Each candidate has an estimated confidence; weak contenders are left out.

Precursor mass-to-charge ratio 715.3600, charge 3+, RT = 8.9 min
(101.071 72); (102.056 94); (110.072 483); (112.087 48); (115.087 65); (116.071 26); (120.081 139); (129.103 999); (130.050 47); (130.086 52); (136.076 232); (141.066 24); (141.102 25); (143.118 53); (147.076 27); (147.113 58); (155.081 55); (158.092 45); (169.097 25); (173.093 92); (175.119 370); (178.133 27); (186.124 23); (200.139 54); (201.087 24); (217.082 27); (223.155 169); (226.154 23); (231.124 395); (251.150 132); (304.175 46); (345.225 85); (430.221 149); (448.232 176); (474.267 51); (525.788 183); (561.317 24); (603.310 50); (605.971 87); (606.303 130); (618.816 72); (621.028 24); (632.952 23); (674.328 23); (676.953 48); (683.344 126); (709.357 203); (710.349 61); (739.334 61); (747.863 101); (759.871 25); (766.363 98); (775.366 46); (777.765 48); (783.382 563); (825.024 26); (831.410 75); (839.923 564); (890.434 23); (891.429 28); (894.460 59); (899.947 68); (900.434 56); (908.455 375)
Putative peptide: EAKHIAEEADRKYEEVAR
Conf.: 99%
PTMs: none | Formula: C91H146N28O32 | Precursor error: -3.6 ppm | Matched intensity: 62% | Measured neutral mass: 2143.058 Da | Residues whose order the peaks leave open: E1-A2, A9-D10, R11-Y13, V16-A17
Assignments:
102.056  a1
110.072  Imm-H
112.087  Imm-R-17
136.076  Imm-Y
158.092  y1-17
173.093  a2
175.119  y1
200.139  int. AK
201.087  b2
223.155  int. HI-28
251.150  int. HI
345.225  y3
448.232  b4-18
474.267  y4
525.788  y8^2+
561.317  b5-18
603.310  y5
605.971  y15^3+
606.303  y15^3+ iso1
618.816  y10^2+
683.344  y11^2+
709.357  prec-18^3+
747.863  y12^2+
783.382  y13^2+
831.410  y14-17^2+
839.923  y14^2+
890.434  b8-18
891.429  b8-17
899.947  y15-17^2+
900.434  b15^2+
908.455  b8

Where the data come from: The biological source of the sample is Homo sapiens. Recorded for this sample: material: peripheral blood mononuclear cells; treatment: inflammatory stimulation; extract: nuclear proteins; method: Q Exactive LC-MS/MS. The protease used was trypsin. Fragmented using HCD.